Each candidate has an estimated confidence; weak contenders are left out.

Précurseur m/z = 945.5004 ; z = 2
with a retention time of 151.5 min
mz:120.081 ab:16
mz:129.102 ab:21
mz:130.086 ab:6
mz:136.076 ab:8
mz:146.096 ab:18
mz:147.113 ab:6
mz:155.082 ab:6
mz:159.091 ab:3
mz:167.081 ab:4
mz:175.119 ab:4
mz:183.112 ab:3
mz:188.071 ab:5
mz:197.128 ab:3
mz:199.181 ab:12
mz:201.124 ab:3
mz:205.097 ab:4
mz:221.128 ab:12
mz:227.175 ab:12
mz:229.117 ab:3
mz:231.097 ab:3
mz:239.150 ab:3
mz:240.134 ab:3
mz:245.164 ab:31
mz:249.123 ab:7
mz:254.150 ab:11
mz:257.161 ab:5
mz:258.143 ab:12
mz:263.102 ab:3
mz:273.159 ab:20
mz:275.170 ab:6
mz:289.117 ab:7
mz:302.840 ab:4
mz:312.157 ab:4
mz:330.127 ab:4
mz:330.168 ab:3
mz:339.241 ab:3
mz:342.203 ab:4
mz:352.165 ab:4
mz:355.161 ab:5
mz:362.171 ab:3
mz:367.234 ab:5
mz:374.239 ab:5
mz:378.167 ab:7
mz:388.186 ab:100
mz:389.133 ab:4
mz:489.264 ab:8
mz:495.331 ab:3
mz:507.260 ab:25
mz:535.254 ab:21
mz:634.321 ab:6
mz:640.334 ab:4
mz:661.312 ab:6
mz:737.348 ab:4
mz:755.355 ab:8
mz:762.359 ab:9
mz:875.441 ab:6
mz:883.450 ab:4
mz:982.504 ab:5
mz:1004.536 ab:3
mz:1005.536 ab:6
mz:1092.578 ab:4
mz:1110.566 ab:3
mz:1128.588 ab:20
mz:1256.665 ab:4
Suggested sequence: (+26)-VFDFVKPGVITGDDVQK (0.90)
Modified residues: an acetaldehyde adduct on the N-terminus
Error: -3.8 ppm
Share of listed intensity explained: 65%
Bonds covered: 12 of 16
Source protein: Fructose-bisphosphate aldolase (fbaA, B4EUH9)
Residues: 4-20
Protein's organism: Proteus mirabilis
Measured neutral mass: 1888.986 Da
Order taken from the database: V1-F2, P7-V9, G12-D13
Annotated peaks:
m/z 120.081: imm(F)
m/z 129.102: y1-H2O
m/z 130.086: y1-NH3
m/z 147.113: y1
m/z 155.082: PG internal
m/z 245.164: a2
m/z 254.150: PGV internal
m/z 257.161: y2-H2O
m/z 258.143: y2-NH3
m/z 263.102: FD internal
m/z 273.159: b2
m/z 275.170: y2
m/z 330.127: DDV internal
m/z 362.171: DFV internal
m/z 367.234: PGVI internal
m/z 374.239: y3
m/z 388.186: b3
m/z 489.264: y4
m/z 507.260: y10-H2O++
m/z 535.254: b4
m/z 634.321: b5
m/z 661.312: y6
m/z 762.359: y7
m/z 875.441: y8
m/z 1110.566: y11-H2O
m/z 1128.588: y11

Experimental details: Species listed for the study: Candida albicans and Proteus mirabilis HI4320. Conditions of this sample: strain: HI4320; medium: KBM cell culture medium; treatment: none (unconditioned medium); time: 5 h. Digestion was done with trypsin. Mass spectrometer: Q Exactive HF.